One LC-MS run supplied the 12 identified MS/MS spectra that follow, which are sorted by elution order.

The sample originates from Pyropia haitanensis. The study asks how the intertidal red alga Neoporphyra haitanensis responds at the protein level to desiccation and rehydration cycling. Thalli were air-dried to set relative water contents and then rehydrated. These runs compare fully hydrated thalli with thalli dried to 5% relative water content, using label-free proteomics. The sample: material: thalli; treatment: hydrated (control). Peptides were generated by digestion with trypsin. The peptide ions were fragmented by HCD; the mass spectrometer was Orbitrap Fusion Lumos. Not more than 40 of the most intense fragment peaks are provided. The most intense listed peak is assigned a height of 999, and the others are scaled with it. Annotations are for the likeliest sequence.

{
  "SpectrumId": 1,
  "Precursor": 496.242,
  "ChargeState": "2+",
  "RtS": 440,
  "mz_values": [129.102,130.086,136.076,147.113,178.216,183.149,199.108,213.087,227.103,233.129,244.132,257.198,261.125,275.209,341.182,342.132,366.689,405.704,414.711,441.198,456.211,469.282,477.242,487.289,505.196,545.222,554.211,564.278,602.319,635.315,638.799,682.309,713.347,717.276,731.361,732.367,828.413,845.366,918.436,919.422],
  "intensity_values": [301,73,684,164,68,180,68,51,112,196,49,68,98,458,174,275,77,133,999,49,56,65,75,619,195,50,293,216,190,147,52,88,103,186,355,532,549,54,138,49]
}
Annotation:
129.102 y1-H2O
130.086 y1-NH3
136.076 Y immonium
147.113 y1
199.108 internal PE-CO
213.087 internal DP
227.103 internal PE
233.129 a2
244.132 internal DK
257.198 y2-H2O
261.125 b2
275.209 y2
341.182 internal PDK
342.132 internal PED
405.704 y7-H2O^2+
414.711 y7^2+
456.211 internal DPDK
469.282 y4-H2O
487.289 y4
505.196 b4
554.211 internal PEDPD
602.319 y5
682.309 internal PEDPDK
713.347 y6-H2O
717.276 b6
731.361 y6
828.413 y7
845.366 b7
Plausible peptides: {"YPEDPDKK": "99%"}

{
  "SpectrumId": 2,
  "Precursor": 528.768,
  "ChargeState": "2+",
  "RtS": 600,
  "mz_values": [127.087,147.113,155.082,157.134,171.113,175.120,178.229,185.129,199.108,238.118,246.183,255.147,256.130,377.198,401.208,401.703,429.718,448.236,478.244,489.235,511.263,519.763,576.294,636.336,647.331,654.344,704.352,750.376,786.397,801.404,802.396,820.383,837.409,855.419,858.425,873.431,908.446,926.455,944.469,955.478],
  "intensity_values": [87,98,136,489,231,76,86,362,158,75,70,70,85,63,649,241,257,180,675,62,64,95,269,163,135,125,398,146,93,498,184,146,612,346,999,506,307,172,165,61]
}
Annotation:
127.087 internal PG-CO
155.082 internal PG
171.113 a2
175.120 y1
199.108 b2
238.118 b3-H2O
256.130 b3
377.198 y3
401.208 y8^2+
429.718 y9^2+
448.236 y4
478.244 y10^2+
519.763 precursor-H2O^2+
576.294 y5
647.331 y6
704.352 y7
801.404 y8
858.425 y9
955.478 y10
Plausible peptides: {"TPGPGAQAAMR": "99%"}

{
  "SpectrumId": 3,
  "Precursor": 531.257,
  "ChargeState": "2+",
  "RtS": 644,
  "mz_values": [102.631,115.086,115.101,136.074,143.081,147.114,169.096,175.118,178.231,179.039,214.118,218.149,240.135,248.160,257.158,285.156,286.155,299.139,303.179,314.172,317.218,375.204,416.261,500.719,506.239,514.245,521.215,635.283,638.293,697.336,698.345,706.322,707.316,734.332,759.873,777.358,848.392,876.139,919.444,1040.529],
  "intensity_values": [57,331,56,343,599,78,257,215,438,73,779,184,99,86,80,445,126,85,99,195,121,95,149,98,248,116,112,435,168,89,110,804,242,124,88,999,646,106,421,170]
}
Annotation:
115.086 a2
143.081 b2
175.118 y1
214.118 b3
285.156 b4
286.155 y2-H2O
375.204 y3
506.239 y4
635.283 y5
706.322 y6
777.358 y7
848.392 y8
919.444 y9
Plausible peptides: {"AAAAAAEMAER": "99%"}

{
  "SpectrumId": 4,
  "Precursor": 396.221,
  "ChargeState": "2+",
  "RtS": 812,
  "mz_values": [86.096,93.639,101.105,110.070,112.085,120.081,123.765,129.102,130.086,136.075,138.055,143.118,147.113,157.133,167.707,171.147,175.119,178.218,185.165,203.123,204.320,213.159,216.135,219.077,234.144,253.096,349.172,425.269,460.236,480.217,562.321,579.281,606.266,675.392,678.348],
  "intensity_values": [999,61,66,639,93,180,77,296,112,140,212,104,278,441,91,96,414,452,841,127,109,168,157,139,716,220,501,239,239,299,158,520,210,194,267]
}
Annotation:
86.096 L/I immonium
129.102 y1-H2O
130.086 y1-NH3
147.113 y1
185.165 a2
213.159 b2
216.135 y2-H2O
234.144 y2
349.172 y3
480.217 y4
579.281 y5
678.348 y6
Plausible peptides: {"IVVMDSK": "99%"}

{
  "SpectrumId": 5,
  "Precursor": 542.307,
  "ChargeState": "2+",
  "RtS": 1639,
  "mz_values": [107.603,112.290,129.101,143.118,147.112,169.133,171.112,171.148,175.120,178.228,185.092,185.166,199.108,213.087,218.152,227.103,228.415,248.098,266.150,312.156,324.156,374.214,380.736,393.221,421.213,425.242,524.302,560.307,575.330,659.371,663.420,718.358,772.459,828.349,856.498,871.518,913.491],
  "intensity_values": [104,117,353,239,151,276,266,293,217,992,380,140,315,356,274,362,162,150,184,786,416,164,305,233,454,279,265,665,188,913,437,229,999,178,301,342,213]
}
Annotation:
129.101 y1-H2O
143.118 internal VA-CO
147.112 y1
171.112 internal VA
185.092 a2
213.087 b2
218.152 y2
312.156 b3
425.242 b4
524.302 b5
560.307 y6
659.371 y7
772.459 y8
871.518 y9
Plausible peptides: {"DPVLVAEAAAK": "99%"}

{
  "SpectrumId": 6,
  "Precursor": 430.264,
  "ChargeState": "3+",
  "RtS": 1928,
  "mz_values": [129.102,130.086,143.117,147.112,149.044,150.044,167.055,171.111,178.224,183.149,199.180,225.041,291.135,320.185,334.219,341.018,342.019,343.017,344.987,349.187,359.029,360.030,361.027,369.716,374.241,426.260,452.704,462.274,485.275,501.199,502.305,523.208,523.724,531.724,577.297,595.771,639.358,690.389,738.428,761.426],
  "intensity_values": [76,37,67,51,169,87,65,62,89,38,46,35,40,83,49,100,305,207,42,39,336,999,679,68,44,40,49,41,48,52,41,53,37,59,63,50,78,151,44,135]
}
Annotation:
129.102 y1-H2O
130.086 y1-NH3
147.112 y1
320.185 y6^2+
369.716 y7^2+
374.241 y4
426.260 y8^2+
485.275 y5-NH3
502.305 y5
639.358 y6
738.428 y7
Plausible peptides: {"NPILLVHQIGGK": "90%"}

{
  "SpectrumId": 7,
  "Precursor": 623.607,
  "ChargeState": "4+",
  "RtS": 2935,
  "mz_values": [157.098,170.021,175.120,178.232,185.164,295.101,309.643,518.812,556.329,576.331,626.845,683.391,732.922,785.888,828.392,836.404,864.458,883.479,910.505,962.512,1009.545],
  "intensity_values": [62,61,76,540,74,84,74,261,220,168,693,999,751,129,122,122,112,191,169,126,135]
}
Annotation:
157.098 b2
175.120 y1
518.812 y9^2+
556.329 y5
626.845 y11^2+
683.391 y12^2+
732.922 y13^2+
910.505 b11-H2O
Plausible peptides: {"VGVSLLSAGGSVVLTDRPVQPLNGR": "90%"}

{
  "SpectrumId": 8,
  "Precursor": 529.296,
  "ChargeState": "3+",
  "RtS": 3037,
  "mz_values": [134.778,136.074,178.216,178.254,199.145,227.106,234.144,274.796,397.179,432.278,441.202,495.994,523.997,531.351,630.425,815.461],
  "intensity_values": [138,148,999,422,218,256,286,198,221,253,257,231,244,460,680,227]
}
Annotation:
234.144 y2
397.179 b4-H2O
432.278 y4
531.351 y5
630.425 y6
Plausible peptides: {"EGLDPETTLVVVVSK": "90%"}

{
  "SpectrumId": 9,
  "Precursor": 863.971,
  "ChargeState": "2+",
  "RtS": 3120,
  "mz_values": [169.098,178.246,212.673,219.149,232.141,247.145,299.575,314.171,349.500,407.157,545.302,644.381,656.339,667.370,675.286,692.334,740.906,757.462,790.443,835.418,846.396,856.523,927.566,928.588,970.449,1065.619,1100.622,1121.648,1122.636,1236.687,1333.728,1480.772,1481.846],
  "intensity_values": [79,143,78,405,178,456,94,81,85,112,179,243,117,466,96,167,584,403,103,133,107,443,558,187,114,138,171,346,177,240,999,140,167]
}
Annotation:
219.149 a2
232.141 y2
247.145 b2
314.171 internal LAE
545.302 y5
644.381 y6
667.370 y13^2+
740.906 y14^2+
757.462 y7
790.443 y15^2+
856.523 y8
927.566 y9
1121.648 y11
1236.687 y12
1333.728 y13
1480.772 y14
Plausible peptides: {"FVFPDGHAVIVLAEGR": "99%"}

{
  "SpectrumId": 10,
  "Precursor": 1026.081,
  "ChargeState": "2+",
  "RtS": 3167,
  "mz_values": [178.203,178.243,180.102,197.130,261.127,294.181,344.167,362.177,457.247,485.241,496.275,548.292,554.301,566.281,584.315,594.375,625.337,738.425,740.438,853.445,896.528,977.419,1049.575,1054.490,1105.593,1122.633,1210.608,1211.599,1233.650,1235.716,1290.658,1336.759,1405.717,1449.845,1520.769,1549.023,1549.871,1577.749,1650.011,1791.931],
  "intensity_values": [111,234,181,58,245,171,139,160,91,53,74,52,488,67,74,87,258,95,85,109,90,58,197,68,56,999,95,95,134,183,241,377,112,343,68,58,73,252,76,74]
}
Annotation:
485.241 b6-H2O
584.315 b7-H2O
740.438 y8
896.528 y10
1105.593 y12-NH3
1122.633 y12
1235.716 y13
1336.759 y14
1449.845 y15
Plausible peptides: {"GAATTTVITLPEGVGPGAIIGR": "90%"}
Apparently also in the isolation window: LM(ox)TLGDDGPSPVDIAPYFK/2 at m/z 1026.51, with b2 261.127, y2 294.181, b3 362.177, y3 457.247, y4 554.301, y5 625.337, y7 853.445, y9 1049.575, y11 1233.650, y15 1577.749

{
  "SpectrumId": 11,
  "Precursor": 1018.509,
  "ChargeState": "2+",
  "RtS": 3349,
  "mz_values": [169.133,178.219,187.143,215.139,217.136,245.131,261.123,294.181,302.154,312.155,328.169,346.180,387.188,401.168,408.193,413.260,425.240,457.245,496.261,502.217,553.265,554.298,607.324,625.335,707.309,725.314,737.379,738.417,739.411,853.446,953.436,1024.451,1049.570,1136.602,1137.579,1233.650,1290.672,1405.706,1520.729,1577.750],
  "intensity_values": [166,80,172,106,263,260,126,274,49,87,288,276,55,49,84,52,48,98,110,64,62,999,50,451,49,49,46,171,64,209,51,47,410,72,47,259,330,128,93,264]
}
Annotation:
187.143 internal TL-CO
215.139 internal TL
217.136 a2
245.131 b2
261.123 internal PY
294.181 y2
312.155 internal PVD
328.169 b3-H2O
346.180 b3
387.188 internal TLGD
401.168 internal LGDD
408.193 internal PYF
425.240 internal PVDI
457.245 y3
554.298 y4
625.335 y5
738.417 y6
853.446 y7
1049.570 y9
1136.602 y10
1233.650 y11
1290.672 y12
1405.706 y13
1520.729 y14
1577.750 y15
Plausible peptides: {"LMTLGDDGPSPVDIAPYFK": "99%"}

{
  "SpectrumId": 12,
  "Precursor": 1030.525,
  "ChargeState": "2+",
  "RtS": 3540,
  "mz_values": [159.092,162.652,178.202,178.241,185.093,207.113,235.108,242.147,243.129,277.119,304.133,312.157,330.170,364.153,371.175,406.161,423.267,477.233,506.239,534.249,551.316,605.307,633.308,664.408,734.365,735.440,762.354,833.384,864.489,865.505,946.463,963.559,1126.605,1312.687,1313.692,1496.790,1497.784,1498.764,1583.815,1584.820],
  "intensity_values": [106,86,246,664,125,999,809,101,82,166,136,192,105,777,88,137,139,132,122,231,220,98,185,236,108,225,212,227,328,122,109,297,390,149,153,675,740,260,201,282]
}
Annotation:
159.092 W immonium
185.093 internal SP
207.113 a2
235.108 b2
277.119 internal FE
364.153 b3
371.175 internal PSW
423.267 y3
477.233 b4
551.316 y4
633.308 internal PSWYV
664.408 y5
735.440 y6
864.489 y7
963.559 y8
1126.605 y9
1312.687 y10
1313.692 y10 13C
1496.790 y12
1497.784 y12 13C
1583.815 y13
1584.820 y13 13C
Plausible peptides: {"SFELSPSWYVEALQYIK": "99%"}